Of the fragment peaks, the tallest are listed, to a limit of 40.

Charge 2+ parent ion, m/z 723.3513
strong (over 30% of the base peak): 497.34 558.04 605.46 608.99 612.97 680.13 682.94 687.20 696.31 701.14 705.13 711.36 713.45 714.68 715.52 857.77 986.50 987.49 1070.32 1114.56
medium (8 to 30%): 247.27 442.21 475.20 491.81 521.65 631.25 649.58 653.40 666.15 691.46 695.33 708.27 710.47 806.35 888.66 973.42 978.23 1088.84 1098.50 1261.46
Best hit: SPFQEFTDYLAK (high)
Intensity explained: 36%
Taxon: Ceratopteris richardii
Residues the ladder does not order: T7-K12
Fragment assignments: 442.21 is b4-H2O, 558.04 is y9++, 631.25 is y10++, 680.13 is y11++, 708.27 is a6, 710.47 is y6, 714.68 is prec-H2O++, 857.77 is y7, 986.50 is y8, 987.49 is y8 isotope, 1098.50 is b9-NH3, 1114.56 is y9, 1261.46 is y10

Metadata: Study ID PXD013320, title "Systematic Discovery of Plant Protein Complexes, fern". organism=Ceratopteris richardii. Conditions of this sample: run type: fraction series; material: frond extract; extract: native extract, size exclusion chromatography. The peptides result from digestion with trypsin. Mass spectrometer: Orbitrap Fusion. MS2 resolution: low (0.5 m/z tolerance).